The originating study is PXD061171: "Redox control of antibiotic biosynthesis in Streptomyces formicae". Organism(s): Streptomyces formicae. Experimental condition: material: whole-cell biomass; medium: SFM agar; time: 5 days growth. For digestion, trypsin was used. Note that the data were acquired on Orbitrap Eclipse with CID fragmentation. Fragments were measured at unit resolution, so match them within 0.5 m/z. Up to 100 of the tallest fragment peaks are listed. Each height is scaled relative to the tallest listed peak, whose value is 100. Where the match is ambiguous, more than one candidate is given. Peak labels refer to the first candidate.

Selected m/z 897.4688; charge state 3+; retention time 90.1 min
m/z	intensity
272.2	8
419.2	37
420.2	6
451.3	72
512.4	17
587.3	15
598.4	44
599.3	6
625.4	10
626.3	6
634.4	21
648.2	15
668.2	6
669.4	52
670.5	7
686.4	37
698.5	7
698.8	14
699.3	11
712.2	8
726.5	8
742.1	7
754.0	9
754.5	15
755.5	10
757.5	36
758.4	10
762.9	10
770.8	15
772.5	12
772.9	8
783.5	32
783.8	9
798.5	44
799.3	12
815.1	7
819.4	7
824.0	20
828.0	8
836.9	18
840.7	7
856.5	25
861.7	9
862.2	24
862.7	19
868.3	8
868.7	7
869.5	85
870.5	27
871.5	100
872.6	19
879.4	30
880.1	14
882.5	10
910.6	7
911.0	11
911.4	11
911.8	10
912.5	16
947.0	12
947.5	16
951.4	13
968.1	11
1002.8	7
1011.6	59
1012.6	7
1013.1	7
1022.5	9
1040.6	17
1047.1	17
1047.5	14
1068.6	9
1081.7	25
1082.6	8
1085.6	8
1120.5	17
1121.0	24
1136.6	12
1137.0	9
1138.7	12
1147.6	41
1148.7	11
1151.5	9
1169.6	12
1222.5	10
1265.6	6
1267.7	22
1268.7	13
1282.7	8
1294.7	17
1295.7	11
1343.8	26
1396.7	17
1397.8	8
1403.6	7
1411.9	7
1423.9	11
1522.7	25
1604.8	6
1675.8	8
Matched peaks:
451.3	y(1)
598.4	y(2)
669.4	y(3)
798.5	y(4)
869.5	y(5)
1147.6	y(7)
1294.7	y(8)
1423.9	y(9)
712.2	y(9)^2
862.2	y(12)^2
910.6	y(13)^2
1136.6	y(18)^2
419.2	b(1)
587.3	b(3)
686.4	b(4)
757.5	b(5)
871.5	b(6)
1081.7	b(8)
1138.7	b(9)
1267.7	b(10)
634.4	b(10)^2
1396.7	b(11)
698.8	b(11)^2
772.5	b(12)^2
911.4	b(14)^2
947.0	b(15)^2
1011.6	b(16)^2
1047.1	b(17)^2
1120.5	b(18)^2
625.4	b(10)-18^2
420.2	b(1)+i
599.3	y(2)+i
670.5	y(3)+i
758.4	b(5)+i
799.3	y(4)+i
870.5	y(5)+i
872.6	b(6)+i
1082.6	b(8)+i
1148.7	y(7)+i
1268.7	b(10)+i
1295.7	y(8)+i
1397.8	b(11)+i
Best match: (+304.21)-NPAVANPLGEEFDYAEAFK(+304.21), probability 99%
Theoretical neutral mass: 2689.3885 Da
Precursor mass error: -1.5 ppm
Bonds covered: 16 of 18
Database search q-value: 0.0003